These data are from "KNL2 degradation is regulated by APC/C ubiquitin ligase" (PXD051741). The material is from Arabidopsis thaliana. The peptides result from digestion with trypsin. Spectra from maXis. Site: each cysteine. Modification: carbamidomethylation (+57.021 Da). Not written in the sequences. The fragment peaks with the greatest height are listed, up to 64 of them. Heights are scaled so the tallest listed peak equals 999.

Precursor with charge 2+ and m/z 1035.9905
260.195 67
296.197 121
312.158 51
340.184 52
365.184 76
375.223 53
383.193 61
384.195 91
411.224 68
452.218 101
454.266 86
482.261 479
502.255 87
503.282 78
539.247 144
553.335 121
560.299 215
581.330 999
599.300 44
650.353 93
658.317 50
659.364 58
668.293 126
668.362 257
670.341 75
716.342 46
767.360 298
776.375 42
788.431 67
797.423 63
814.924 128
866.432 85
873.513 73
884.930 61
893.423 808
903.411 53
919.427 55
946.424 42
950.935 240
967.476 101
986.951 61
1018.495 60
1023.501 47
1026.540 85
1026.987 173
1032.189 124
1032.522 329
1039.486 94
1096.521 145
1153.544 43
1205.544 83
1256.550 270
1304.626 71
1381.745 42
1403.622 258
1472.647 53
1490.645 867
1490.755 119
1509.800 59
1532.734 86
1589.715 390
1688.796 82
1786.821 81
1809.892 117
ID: VADPVVSFCETVVESSSMK - 99%
Modified residues: only the fixed ones; Theoretical neutral mass: 2069.9649 Da; Error: +0.7 ppm; Share of listed intensity explained: 72%; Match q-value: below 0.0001
Labelled peaks: 581.330 -> b6+ | 1490.645 -> y13+ | 893.423 -> y16++ | 482.261 -> b5+ | 1589.715 -> y14+ | 767.360 -> y7+ | 1256.550 -> y11+ | 1403.622 -> y12+ | 668.362 -> b7+ | 950.935 -> y17++ | 1026.987 -> prec-H2O++ | 1096.521 -> y10+ | 539.247 -> y5+ | 668.293 -> y6+ | 296.197 -> internal PVV | 553.335 -> a6+ | 967.476 -> y9+ | 452.218 -> y4+ | 650.353 -> b7-H2O+ | 454.266 -> a5+ | 1532.734 -> b14+ | 866.432 -> y8+ | 1205.544 -> b11+ | 1688.796 -> y15+ | 365.184 -> y3+ | 1304.626 -> b12+ | 411.224 -> internal DPVV | 797.423 -> b8-H2O+ | 383.193 -> b4+ | 1472.647 -> y13-H2O+ | 312.158 -> internal DPV